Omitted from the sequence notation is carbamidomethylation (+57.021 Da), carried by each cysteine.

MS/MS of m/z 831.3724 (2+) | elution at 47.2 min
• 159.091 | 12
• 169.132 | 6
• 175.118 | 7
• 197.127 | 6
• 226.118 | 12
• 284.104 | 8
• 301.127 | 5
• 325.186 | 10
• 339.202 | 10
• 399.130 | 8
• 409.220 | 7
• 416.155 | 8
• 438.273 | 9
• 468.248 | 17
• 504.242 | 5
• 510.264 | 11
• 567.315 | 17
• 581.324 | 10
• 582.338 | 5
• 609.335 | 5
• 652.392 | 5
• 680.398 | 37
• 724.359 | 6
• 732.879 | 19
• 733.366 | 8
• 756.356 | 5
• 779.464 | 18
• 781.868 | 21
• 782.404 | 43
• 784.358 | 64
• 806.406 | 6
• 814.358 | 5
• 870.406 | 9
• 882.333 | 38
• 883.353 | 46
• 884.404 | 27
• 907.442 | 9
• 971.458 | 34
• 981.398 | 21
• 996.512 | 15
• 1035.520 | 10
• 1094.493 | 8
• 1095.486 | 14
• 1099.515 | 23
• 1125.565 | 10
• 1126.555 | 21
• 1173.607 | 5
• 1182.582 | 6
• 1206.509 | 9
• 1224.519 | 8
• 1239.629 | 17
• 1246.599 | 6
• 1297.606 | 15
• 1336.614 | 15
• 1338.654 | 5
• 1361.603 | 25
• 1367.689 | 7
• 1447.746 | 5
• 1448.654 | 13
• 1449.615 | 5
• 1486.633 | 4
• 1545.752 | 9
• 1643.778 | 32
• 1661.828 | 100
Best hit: WNDFQTNM[Oxidation]VTSFR
P(correct): 0.99
Alternatives: none found
PTMs: oxidation on M8; Error: -0.1 ppm; Intensity explained: 21%; Cleavages seen: 10 of 12; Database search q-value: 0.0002; Protein match: Longitudinals lacking protein-like (lolal, Q7KRI2); Organism: Drosophila melanogaster
Fragment assignments: 175.118 y1, 409.220 y3, 510.264 y4, 609.335 y5, 756.356 y6, 870.406 y7, 971.458 y8, 1099.515 y9, 1246.599 y10, 1361.603 y11, 301.127 b2, 416.155 b3, 1035.520 y9-64, 1182.582 y10-64, 1297.606 y11-64, 284.104 b2-17, 399.130 b3-17, 159.091 imm W

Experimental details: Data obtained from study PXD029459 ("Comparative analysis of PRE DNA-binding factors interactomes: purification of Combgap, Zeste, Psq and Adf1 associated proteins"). Organism(s): Drosophila melanogaster. S2 nuclear extract immunoprecipitated with antibody-coupled protein A Sepharose, SDS elution, TCA precipitation, SDC reduction/alkylation, trypsin digestion, SDB-RPS StageTip cleanup; nanoLC C18 reverse phase, Orbitrap Fusion Lumos, DDA with HCD. Experimental condition: strain: S2 cells; material: nuclear extract; extract: immunoprecipitation eluate. Enzymatic digestion was performed using trypsin. Acquisition instrument: Orbitrap Fusion Lumos.